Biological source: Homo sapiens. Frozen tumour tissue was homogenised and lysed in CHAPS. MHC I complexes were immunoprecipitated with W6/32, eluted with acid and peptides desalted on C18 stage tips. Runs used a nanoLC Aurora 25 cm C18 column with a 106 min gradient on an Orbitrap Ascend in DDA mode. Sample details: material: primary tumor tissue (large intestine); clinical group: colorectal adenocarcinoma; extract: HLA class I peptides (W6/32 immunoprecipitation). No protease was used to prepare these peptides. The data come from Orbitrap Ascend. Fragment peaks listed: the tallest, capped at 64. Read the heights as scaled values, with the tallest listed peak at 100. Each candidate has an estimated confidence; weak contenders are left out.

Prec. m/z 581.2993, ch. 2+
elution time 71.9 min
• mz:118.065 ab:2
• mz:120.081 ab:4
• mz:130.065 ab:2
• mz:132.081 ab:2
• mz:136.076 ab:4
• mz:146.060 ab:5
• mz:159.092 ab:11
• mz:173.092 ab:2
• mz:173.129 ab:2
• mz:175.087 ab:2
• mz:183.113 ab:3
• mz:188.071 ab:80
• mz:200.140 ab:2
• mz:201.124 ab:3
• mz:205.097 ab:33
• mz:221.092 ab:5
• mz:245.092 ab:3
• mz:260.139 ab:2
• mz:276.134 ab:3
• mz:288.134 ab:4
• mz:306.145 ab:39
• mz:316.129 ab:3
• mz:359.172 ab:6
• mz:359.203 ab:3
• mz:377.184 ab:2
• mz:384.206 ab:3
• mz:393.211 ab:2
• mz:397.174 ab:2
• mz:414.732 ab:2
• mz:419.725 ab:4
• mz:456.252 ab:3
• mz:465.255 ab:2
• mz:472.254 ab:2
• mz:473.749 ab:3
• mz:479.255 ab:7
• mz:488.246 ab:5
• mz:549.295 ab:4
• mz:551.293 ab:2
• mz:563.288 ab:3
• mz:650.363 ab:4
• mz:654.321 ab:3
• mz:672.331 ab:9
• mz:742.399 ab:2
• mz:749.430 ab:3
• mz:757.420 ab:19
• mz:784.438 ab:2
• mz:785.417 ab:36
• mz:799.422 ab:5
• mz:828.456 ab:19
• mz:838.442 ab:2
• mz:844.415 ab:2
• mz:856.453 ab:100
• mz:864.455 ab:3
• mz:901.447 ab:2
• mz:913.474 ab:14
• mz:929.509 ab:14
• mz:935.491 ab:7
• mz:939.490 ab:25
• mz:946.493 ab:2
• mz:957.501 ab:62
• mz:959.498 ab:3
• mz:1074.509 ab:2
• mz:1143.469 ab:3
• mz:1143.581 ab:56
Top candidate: TTREPSLATW 0.99
Precursor mass error: +1.3 ppm; Intensity explained: 63%
Assignments:
y1	205.097
y2	306.145
y3	377.184
y8	959.498
b3	359.203
b4	488.246
b6	672.331
b7	785.417
b7++	393.211
b8	856.453
b9	957.501
b9++	479.255
y2-H2O	288.134
y3-H2O	359.172
y4-H2O	472.254
b6-H2O	654.321
b7-H2O++	384.206
b8-H2O	838.442
b8-H2O++	419.725
b9-H2O	939.490
a7	757.420
a8	828.456
a9	929.509
int(AT)	173.092
int(SL-CO)	173.129
int(SL-H2O)	183.113
int(SL)	201.124
immonium W	159.092